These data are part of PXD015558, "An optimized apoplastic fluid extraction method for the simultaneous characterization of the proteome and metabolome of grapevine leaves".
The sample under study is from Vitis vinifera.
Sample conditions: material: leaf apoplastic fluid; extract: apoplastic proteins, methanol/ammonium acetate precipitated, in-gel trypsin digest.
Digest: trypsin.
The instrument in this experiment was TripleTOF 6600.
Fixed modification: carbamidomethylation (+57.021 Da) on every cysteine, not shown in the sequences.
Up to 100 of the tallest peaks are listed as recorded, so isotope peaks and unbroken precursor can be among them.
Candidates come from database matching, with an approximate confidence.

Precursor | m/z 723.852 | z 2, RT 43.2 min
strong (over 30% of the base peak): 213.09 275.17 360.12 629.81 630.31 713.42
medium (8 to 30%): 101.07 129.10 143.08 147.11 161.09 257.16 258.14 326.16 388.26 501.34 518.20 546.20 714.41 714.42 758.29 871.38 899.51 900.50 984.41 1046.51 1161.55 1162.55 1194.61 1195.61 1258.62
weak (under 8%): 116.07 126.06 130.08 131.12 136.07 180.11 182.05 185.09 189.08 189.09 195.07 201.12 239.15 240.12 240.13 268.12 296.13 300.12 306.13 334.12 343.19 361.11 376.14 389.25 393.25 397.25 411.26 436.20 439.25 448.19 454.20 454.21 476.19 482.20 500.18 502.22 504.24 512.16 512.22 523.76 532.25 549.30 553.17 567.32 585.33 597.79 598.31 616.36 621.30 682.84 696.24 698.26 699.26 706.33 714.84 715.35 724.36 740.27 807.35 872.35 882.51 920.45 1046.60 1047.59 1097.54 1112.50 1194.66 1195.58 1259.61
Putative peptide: STPDM[Oxidation]WPDLIQK, 99%
Modified residues: oxidation on M5 | Calculated monoisotopic mass: 1445.6861 Da | Backbone bonds with an ion: 10 of 11 | Precursor neutral mass: 1445.689 Da
Assignments: y1 at 147.11, y2 at 275.17, y3 at 388.26, y4 at 501.34, y5 at 616.36, y6 at 713.42, y7 at 899.51, y8 at 1046.51, y8(2+) at 523.76, y9 at 1161.55, y10 at 1258.62, y10(2+) at 629.81, b2 at 189.09, y1-18 at 129.10, y1-17 at 130.08, y2-18 at 257.16, y10-64 at 1194.61, y10-17(2+) at 621.30, b3-18 at 268.12, a2 at 161.09, a3 at 258.14, p-18(2+) at 714.84, p-17(2+) at 715.35, internal PD-28 at 185.09, internal PD at 213.09, internal M[Oxidation]W-28 at 306.13, internal M[Oxidation]W at 334.12, internal PDM[Oxidation] at 360.12, internal PDLI at 439.25, internal PDM[Oxidation]W at 546.20, internal PDLIQ at 567.32, internal PDM[Oxidation]WPD at 758.29, Q immonium at 101.07, y3+i at 389.25, y10(2+)+i at 630.31, y6+i at 714.42, y7+i at 900.50, y9+i at 1162.55, y10-64+i at 1195.61, y10+i at 1259.61